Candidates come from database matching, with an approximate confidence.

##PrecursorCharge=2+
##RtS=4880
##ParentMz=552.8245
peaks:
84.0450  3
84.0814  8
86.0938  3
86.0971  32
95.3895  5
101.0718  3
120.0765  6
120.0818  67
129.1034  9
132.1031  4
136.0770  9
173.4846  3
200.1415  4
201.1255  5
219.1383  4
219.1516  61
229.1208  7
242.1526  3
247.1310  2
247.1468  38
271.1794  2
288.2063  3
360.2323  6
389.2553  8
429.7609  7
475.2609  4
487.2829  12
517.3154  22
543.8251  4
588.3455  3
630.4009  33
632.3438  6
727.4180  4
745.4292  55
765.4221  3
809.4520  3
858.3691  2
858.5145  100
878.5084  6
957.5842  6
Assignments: 132.10 y1 +L | 288.21 y2 +R | 389.26 y3 +T | 517.32 y4 +Q | 630.40 y5 +L | 745.43 y6 +D | 858.51 y7 +I | 429.76 y7++ | 957.58 y8 +V | 247.15 b2 +FV | 360.23 b3 +I | 475.26 b4 +D | 588.35 b5 +L | 487.28 b8++ +QTR | 271.18 y2-NH3 | 727.42 y6-H2O | 219.15 a2 | 543.83 prec-H2O++ | 201.13 internal ID-CO | 229.12 internal ID | 242.15 internal LQ | 84.05 Q-NH3 immonium | 86.10 L/I immonium | 101.07 Q immonium | 120.08 F immonium
Assignment: FVIDLQTRL (almost certain)
Modified residues: none
Elemental formula: C51H85N13O14
Precursor error: +0.5 ppm
Bond coverage: 8 of 8
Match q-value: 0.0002
Source protein: RNA-binding protein 39 (RBM39, Q14498)
Location: 395-403
Taxon: Homo sapiens
Order taken from the database: none

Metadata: Biological source: Homo sapiens. Sample conditions: run type: fraction series; strain: SK-N-MC expressing HLA-A*02:01; material: cells; health: Ewing sarcoma; treatment: interferon gamma; dose: 100 IU/mL; time: 24 h; extract: HLA class I peptides (bb7.2 immunoprecipitation); fraction: 9. Enzyme: none (no digestion step). Fragment spectra were generated by HCD and measured on Orbitrap Fusion.